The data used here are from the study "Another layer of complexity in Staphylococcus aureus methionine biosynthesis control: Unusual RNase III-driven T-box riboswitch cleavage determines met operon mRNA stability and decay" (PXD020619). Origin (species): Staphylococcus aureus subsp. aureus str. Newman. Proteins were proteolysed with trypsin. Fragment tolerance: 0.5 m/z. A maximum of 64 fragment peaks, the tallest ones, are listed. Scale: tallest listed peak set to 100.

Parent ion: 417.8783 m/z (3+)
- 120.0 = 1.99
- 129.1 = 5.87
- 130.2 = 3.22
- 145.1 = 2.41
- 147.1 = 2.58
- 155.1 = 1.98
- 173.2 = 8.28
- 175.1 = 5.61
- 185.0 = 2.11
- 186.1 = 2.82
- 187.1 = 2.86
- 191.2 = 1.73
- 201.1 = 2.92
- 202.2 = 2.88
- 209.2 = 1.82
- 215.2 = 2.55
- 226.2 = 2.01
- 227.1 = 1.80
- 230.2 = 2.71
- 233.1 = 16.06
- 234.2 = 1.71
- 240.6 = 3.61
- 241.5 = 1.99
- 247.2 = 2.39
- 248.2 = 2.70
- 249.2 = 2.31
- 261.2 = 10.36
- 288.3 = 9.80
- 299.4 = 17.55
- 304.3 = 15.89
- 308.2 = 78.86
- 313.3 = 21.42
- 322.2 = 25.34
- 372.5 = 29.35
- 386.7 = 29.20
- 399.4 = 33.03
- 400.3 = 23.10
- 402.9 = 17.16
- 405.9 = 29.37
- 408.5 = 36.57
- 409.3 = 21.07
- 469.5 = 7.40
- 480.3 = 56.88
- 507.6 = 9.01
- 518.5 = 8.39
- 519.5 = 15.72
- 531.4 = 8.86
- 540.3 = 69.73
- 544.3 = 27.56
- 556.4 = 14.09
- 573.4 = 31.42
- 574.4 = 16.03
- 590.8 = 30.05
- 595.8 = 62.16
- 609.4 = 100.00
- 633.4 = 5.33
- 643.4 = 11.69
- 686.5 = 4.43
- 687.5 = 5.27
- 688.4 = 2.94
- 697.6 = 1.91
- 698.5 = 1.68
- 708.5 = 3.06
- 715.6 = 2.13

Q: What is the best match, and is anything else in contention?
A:
- ATKQDVEDAFK - 0.99

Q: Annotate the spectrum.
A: y5 at 609.4 | y9++ at 540.3 | y4 at 480.3 | y10++ at 590.8 | b7++ at 386.7 | b5 at 544.3 | b6++ at 322.2 | b6-H2O++ at 313.3 | b6 at 643.4 | y9-H2O++ at 531.4 | b2 at 173.2 | y6 at 708.5 | y1 at 147.1 | b4++ at 215.2 | a2 at 145.1

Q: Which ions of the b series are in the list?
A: b2, b4, b5, b6 and b7.